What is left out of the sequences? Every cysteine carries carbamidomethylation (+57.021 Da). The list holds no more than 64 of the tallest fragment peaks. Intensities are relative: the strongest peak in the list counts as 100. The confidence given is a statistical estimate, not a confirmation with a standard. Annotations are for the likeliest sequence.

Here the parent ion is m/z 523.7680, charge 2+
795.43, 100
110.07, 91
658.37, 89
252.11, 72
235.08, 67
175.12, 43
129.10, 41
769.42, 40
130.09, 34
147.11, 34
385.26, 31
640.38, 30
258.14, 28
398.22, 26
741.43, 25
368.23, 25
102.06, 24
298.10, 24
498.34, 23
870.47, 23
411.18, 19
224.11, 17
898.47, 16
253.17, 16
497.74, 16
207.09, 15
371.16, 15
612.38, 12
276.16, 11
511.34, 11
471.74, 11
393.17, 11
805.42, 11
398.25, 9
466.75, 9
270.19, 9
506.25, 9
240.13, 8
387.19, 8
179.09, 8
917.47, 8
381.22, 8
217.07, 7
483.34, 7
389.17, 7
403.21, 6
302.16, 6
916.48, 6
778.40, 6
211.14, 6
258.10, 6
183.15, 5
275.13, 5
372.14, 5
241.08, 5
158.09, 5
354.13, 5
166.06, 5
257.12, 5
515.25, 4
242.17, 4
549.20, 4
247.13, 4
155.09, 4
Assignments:
| m/z | ion |
|---|---|
| 175.12 | y1 +R |
| 385.26 | y3 +PL |
| 498.34 | y4 +I |
| 658.37 | y5 +C |
| 795.43 | y6 +H |
| 398.22 | y6++ |
| 466.75 | y7++ +H |
| 252.11 | b2 +NH |
| 389.17 | b3 +H |
| 549.20 | b4 +C |
| 158.09 | y1-NH3 |
| 270.19 | y2-H2O |
| 368.23 | y3-NH3 |
| 778.40 | y6-NH3 |
| 235.08 | b2-NH3 |
| 371.16 | b3-H2O |
| 372.14 | b3-NH3 |
| 224.11 | a2 |
| 515.25 | precursor-NH3++ |
| 183.15 | int(IP-CO) |
| 211.14 | int(IP) |
| 247.13 | int(HH-CO) |
| 275.13 | int(HH) |
| 298.10 | int(HC) |
| 411.18 | int(HCI) |
| 110.07 | immonium H |
What it could be:
- NHHCIPLR, 0.99
Calculated monoisotopic mass: 1045.5240 Da
Matched intensity: 57%
Species: Homo sapiens
Observed mass: 1045.521 Da

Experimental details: Sample from Homo sapiens. Experimental condition: clinical group: histologically normal; time: adult; material: kidney; extract: SDS-PAGE gel protein fractionation; method: gel fractionation, LTQ Orbitrap Velos; fraction: 30. The enzyme used for digestion was trypsin. MS/MS fragmentation: HCD.